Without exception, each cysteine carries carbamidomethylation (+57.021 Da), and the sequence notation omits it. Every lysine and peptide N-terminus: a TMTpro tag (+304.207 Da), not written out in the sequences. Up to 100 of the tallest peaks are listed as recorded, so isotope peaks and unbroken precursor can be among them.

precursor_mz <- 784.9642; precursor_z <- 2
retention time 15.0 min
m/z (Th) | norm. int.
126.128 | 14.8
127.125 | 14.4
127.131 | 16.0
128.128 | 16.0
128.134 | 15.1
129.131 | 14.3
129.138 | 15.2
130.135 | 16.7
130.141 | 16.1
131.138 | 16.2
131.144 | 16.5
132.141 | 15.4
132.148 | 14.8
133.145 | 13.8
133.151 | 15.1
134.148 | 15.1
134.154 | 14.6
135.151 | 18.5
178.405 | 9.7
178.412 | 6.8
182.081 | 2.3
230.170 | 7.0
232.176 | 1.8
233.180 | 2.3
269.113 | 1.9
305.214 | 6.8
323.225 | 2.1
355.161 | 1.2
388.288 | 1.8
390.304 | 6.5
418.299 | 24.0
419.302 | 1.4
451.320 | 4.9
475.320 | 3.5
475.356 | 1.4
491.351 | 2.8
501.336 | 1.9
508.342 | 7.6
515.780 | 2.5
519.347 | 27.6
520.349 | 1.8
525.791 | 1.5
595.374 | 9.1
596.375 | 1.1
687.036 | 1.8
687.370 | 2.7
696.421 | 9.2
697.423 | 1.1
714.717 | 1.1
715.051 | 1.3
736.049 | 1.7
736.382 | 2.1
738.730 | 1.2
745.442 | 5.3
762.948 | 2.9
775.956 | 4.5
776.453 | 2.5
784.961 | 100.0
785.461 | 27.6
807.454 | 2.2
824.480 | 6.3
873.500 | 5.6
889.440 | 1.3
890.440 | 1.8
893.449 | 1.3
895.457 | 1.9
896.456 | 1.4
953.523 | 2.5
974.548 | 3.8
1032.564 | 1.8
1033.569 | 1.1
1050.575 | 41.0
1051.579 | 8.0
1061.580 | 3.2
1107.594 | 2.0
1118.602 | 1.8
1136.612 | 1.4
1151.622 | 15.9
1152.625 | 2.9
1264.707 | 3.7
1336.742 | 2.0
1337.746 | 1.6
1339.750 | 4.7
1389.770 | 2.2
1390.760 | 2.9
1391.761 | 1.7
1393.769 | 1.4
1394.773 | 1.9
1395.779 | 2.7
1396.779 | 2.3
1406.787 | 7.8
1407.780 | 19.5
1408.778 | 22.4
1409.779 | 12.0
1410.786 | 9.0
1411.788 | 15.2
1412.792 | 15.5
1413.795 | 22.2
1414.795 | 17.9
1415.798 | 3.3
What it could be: {"LTPEQTSGK": "secure"}
Error: +4.6 ppm; Intensity explained: 72%; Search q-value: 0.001; From protein: Leukotriene A-4 hydrolase (LTA4H, P09960); Location: 119-127; Precursor neutral mass: 1567.914 Da
Peak annotations: 451.320: y_1, 508.342: y_2, 595.374: y_3, 696.421: y_4, 824.480: y_5, 953.523: y_6, 1050.575: y_7, 525.791: y_7^2+, 1151.622: y_8, 418.299: b_1, 519.347: b_2, 745.442: b_4, 873.500: b_5, 974.548: b_6, 1061.580: b_7, 1118.602: b_8, 807.454: y_5-17, 1032.564: y_7-18, 501.336: b_2-18, 390.304: a_1, 491.351: a_2, 775.956: p-18^2+, 784.961: p^2+, 355.161: internal-PEQ, 305.214: whole tag, 126.128: reporter ion, 127.125: reporter ion, 127.131: reporter ion, 128.128: reporter ion, 128.134: reporter ion, 129.131: reporter ion, 129.138: reporter ion, 130.135: reporter ion, 130.141: reporter ion, 131.138: reporter ion, 131.144: reporter ion, 132.141: reporter ion, 132.148: reporter ion, 133.145: reporter ion, 133.151: reporter ion, 134.148: reporter ion, 134.154: reporter ion, 135.151: reporter ion, 419.302: b_1 iso1, 520.349: b_2 iso1, 596.375: y_3 iso1, 697.423: y_4 iso1, 776.453: p-18^2+ iso1, 785.461: p^2+ iso1, 1033.569: y_7-18 iso1, 1051.579: y_7 iso1, 1152.625: y_8 iso1

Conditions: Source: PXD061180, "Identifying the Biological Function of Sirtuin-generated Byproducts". The sample was obtained from Homo sapiens. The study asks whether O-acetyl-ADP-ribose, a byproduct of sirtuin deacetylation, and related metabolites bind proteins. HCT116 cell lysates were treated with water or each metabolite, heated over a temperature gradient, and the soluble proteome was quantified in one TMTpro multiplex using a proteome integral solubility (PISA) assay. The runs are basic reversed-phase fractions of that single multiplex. Recorded for this sample: strain: HCT116; material: cell lysate; extract: soluble fraction after 48-58 °C heat gradient; multiplexed treatments: water control, O-acetyl-ADP-ribose, ADP-ribose, nicotinamide, NAD, AMP (1 mM each). The digestion used trypsin. Measured on Orbitrap Fusion Lumos (HCD).